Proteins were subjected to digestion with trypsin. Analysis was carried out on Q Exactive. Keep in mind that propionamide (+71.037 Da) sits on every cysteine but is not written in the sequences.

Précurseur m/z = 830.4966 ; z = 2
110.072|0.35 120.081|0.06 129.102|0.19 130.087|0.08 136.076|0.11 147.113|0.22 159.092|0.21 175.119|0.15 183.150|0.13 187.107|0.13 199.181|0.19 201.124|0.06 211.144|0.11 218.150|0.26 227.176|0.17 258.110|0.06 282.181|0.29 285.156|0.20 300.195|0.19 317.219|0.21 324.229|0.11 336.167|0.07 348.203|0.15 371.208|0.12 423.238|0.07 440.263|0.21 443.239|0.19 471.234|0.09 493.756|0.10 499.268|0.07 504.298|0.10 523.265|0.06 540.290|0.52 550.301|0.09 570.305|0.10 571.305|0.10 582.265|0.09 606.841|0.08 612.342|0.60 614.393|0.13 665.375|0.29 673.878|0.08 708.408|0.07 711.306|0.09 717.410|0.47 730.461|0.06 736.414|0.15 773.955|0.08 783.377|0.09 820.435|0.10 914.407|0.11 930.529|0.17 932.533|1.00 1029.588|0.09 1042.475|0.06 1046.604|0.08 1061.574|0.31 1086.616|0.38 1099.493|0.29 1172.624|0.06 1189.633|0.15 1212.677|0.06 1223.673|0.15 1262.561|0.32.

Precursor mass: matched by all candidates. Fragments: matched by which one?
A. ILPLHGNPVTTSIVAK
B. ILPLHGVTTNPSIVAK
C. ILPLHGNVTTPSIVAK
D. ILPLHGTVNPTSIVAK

B.

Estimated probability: 99%
Interpreted peaks:
- 110.07: Imm-H
- 129.10: y1-H2O
- 130.09: y1-NH3
- 147.11: y1
- 199.18: a2
- 201.12: y2-NH3
- 218.15: y2
- 227.18: b2
- 300.20: y3-NH3
- 317.22: y3
- 324.23: b3
- 348.20: int. PLH
- 606.84: b12-H2O^2
- 612.34: y12^2
- 614.39: y6
- 708.41: y14-H2O^2
- 717.41: y14^2
- 730.46: b7
- 773.96: y15^2
- 930.53: y9
- 1029.59: y10
- 1046.60: b10
- 1086.62: y11
- 1212.68: b12-H2O
- 1223.67: y12